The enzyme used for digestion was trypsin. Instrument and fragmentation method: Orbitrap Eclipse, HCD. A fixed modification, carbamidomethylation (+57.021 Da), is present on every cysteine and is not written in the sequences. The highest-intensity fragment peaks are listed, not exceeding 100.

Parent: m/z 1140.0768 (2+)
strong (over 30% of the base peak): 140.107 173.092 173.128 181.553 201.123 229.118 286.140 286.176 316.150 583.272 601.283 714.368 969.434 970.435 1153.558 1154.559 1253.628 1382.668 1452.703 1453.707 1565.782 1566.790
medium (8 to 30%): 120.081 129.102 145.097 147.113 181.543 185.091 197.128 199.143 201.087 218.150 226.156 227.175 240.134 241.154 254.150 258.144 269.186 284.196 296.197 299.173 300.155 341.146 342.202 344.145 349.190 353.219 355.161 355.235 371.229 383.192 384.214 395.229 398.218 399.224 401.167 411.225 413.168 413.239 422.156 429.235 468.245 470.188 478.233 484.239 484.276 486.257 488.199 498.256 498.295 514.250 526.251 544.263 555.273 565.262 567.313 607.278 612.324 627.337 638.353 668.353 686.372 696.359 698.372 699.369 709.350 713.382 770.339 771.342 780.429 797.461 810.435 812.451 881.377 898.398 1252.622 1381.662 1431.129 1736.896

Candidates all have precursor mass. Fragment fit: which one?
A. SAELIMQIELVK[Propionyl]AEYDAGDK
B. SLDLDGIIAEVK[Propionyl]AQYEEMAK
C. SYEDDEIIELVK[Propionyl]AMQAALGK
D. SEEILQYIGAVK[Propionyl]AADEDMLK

Pick B, SLDLDGIIAEVK[Propionyl]AQYEEMAK. Match counts for b and y ions: 1 for A, 19 for B, 1 for C and 1 for D.

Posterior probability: 90%
Peak annotations: y1 147.113, y2 218.150, y3 349.190, y4 478.233, y5 607.278, y6 770.339, y7 898.398, y8 969.434, y9 1153.558, y10 1252.622, y11 1381.662, y12 1452.703, y13 1565.782, b2 201.123, b3 316.150, b4 429.235, b5 544.263, b6 601.283, b7 714.368, y1-H2O 129.102, y7-NH3 881.377, b4-H2O 411.225, b5-H2O 526.251, b6-H2O 583.272, b7-H2O 696.359, a2 173.128, a7 686.372, internal GII 284.196, internal LDG 286.140, internal AEV 300.155, internal LDL 342.202, internal DLD 344.145, internal VK[Propionyl]A 355.235, internal EVK[Propionyl]-H2O 395.229, internal LDGI 399.224, internal DLDG 401.167, internal EVK[Propionyl] 413.239, internal YEE 422.156, internal AEVK[Propionyl] 484.276, y8 isotope 970.435, y9 isotope 1154.559